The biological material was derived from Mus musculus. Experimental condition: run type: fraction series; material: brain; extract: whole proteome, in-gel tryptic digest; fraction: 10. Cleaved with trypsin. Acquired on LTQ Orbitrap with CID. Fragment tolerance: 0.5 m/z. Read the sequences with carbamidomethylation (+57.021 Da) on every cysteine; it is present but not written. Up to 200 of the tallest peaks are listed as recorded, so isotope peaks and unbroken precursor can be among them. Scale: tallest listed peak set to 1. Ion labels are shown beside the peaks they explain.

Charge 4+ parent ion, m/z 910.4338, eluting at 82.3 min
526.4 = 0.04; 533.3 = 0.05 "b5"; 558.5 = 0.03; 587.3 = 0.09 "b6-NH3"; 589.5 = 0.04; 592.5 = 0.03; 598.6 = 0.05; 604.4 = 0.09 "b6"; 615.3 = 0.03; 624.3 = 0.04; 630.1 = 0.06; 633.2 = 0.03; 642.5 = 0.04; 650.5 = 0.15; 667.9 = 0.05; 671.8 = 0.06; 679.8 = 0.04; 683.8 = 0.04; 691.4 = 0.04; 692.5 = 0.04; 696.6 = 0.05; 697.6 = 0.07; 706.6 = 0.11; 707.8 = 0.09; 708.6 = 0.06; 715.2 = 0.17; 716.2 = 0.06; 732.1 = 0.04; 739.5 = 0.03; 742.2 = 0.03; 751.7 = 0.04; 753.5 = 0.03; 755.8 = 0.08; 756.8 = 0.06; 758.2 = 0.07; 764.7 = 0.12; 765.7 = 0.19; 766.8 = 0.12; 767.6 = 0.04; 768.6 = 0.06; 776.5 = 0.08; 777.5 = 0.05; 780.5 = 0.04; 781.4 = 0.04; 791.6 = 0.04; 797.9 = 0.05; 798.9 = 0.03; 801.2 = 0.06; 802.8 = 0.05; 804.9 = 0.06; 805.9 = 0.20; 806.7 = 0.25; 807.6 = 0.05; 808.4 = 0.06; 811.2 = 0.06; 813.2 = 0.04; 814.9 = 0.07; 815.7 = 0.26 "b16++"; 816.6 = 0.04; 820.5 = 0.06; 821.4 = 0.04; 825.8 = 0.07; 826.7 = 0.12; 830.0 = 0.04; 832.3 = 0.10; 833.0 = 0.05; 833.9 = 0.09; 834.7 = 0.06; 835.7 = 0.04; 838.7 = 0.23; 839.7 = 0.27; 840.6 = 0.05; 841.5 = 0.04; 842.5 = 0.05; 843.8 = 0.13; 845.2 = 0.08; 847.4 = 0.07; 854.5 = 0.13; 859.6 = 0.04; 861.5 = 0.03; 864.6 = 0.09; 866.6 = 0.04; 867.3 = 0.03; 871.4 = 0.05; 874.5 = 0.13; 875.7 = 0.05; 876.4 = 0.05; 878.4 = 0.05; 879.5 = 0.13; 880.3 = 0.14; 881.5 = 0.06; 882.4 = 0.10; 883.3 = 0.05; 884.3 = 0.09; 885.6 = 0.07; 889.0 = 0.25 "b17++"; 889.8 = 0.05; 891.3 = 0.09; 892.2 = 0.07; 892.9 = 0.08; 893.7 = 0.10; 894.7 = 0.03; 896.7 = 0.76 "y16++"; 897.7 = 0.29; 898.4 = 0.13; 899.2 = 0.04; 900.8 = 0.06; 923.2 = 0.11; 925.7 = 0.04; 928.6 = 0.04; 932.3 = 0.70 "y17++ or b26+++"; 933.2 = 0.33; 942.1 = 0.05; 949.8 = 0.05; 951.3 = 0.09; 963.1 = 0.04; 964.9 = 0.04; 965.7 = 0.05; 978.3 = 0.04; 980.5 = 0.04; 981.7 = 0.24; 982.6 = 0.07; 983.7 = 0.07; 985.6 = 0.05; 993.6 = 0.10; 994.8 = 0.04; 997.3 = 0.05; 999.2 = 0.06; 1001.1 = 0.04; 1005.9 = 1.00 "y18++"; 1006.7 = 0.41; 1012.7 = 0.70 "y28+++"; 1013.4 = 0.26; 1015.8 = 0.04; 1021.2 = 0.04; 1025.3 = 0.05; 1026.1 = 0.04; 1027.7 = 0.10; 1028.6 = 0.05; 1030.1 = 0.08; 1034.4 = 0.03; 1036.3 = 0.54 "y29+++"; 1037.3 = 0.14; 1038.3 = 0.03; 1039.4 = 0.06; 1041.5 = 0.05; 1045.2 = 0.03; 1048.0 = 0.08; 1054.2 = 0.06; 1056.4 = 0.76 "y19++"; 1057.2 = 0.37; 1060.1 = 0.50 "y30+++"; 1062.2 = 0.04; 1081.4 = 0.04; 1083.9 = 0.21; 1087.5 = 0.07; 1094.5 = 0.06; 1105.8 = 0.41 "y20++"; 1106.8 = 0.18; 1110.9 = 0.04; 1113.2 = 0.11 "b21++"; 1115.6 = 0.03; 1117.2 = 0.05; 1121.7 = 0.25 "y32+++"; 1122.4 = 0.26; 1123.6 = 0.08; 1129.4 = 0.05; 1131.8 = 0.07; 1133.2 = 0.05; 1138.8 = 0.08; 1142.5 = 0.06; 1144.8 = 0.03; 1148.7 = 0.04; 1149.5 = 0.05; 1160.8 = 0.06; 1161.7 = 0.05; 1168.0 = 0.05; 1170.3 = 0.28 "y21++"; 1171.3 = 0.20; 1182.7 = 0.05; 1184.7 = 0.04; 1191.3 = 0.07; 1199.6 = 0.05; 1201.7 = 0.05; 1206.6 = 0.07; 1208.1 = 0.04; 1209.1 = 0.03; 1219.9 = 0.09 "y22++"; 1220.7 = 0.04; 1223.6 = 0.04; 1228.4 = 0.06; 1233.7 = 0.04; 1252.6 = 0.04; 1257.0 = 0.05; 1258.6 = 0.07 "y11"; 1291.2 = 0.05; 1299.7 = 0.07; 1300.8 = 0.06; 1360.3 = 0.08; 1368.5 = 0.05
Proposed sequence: FENAAAGN[Deamidated]KPEAVEVTFADFDGVLYHISNPN[Deamidated]GDK
Estimated confidence: 40%
Next best: FEN[Deamidated]AAAGNKPEAVEVTFADFDGVLYHISNPN[Deamidated]GDK [25%]; FENAAAGNKPEAVEVTFADFDGVLYHISN[Deamidated]PN[Deamidated]GDK [10%]; FENAAAGN[Deamidated]KPEAVEVTFADFDGVLYHISN[Deamidated]PNGDK [10%]; none of these [15%]
The fragments leave the site open.
Observed mass: 3637.706 Da